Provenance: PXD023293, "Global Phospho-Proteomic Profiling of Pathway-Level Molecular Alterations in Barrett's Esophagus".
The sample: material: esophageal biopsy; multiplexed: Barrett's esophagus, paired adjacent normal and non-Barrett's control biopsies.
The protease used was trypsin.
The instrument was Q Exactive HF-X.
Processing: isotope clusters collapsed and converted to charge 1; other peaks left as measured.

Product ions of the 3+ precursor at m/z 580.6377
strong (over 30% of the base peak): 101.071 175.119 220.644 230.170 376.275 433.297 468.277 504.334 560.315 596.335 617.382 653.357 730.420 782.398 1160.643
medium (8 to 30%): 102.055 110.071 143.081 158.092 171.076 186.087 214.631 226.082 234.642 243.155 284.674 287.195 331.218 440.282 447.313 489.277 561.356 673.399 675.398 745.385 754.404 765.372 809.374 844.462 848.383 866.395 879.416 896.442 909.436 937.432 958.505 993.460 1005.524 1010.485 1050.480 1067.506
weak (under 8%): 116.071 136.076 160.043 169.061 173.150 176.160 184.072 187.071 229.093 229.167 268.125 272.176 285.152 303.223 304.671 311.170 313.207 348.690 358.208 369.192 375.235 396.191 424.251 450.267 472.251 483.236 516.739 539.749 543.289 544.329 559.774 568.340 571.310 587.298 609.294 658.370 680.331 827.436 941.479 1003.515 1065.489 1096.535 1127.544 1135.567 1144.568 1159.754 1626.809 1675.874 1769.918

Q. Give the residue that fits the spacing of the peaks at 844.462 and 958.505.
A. Gap of 114.043 observed, consistent with residue mass 114.043 for asparagine (N).

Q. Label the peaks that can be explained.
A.
b2: 468.277
y5: 560.315
b4: 653.357
tag ion: 230.170
b3: 596.335
y1: 175.119
y7: 730.420
immonium Q: 101.071
b5: 782.398
b8: 1067.506
immonium H: 110.071
b1: 331.218
y4: 489.277
b6: 896.442
y8: 844.462
b8-NH3: 1050.480
y6: 673.399
a2: 440.282
a5: 754.404
y9: 958.505
b2 2+: 234.642
y1-NH3: 158.092
b7-NH3: 993.460
b6-NH3: 879.416
b7: 1010.485
b5-NH3: 765.372
immonium E: 102.055
internal-QG: 186.087
y3: 375.235
internal-GE: 187.071
y4-NH3: 472.251
b2-H2O: 450.267
y11-NH3: 1127.544
y9-NH3: 941.479
y5-NH3: 543.289
a1: 303.223
y11: 1144.568
a3: 568.340
y8-NH3: 827.436
y3-NH3: 358.208
internal-GE-H2O: 169.061
internal-NN: 229.093

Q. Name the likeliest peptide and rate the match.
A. {"[TMT6plex]-THQGENNGLANSIR": "99%"}

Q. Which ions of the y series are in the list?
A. y1, y3, y4, y5, y6, y7, y8, y9 and y11.

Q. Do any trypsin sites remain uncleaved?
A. There are none.